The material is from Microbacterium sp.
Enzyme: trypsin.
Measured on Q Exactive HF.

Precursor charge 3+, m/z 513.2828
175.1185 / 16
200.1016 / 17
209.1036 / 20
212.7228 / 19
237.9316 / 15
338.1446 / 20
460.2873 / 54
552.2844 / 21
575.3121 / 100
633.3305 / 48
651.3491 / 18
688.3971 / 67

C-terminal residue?
R, arginine.

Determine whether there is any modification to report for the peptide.
No modification to report.

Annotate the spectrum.
y1 = 175.1185; int AQ = 200.1016; b2 = 209.1036; b3 = 338.1446; y4 = 460.2873; b5 = 552.2844; y5 = 575.3121; b6-H2O = 633.3305; b6 = 651.3491; y6 = 688.3971

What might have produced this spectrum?
AHELTVAQLDTALR
Posterior probability: 0.99

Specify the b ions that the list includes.
b2, b3, b5 and b6.

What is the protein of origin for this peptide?
Dihydrolipoamide acetyltransferase component of pyruvate dehydrogenase complex (F6W70_14760, A0AAD3ZYM6, Microbacterium maritypicum), residues 355 to 368 (shared; other genes: 3).

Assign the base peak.
The annotation at m/z 575.3121 is y5, which stands for the last 5 residues (DTALR), charge 1+.

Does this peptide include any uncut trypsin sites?
Missed sites: 0.